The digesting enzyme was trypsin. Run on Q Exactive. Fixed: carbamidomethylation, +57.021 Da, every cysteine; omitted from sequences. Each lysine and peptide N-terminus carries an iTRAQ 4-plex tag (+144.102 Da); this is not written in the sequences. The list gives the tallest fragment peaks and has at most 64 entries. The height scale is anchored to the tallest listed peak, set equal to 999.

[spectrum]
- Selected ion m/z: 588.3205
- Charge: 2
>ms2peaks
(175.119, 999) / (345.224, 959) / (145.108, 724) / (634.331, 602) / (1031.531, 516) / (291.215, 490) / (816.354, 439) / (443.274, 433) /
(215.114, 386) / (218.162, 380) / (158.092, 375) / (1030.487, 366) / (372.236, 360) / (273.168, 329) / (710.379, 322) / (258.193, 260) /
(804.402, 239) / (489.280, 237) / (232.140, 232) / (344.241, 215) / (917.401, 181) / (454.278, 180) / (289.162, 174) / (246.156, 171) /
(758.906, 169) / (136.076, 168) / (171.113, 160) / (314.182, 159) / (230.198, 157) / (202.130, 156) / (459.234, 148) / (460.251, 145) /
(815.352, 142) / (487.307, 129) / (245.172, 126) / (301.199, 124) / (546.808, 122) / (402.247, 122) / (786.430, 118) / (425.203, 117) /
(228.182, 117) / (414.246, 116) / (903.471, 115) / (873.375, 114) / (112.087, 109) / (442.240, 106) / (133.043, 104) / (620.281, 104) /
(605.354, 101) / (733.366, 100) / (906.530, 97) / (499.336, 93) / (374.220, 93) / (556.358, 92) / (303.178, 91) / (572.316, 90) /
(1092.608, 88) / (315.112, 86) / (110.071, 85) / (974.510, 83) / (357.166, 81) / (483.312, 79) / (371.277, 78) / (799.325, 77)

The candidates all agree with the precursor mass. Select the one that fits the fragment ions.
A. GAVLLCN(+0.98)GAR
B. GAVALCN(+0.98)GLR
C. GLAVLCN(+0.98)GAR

B; GAVALCN(+0.98)GLR. Looking at matched b and y ions, we get 9 for A, 13 for B and 5 for C.

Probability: 99%
Peak identities:
175.119  y(1)
345.224  y(3)
460.251  y(4)
620.281  y(5)
733.366  y(6)
804.402  y(7)
903.471  y(8)
974.510  y(9)
202.130  b(1)
273.168  b(2)
372.236  b(3)
443.274  b(4)
556.358  b(5)
158.092  y(1)-NH3
442.240  y(4)-H2O
245.172  a(2)
344.241  a(3)
112.087  imm(R-NH3)
133.043  imm(C(cam))
145.108  whole tag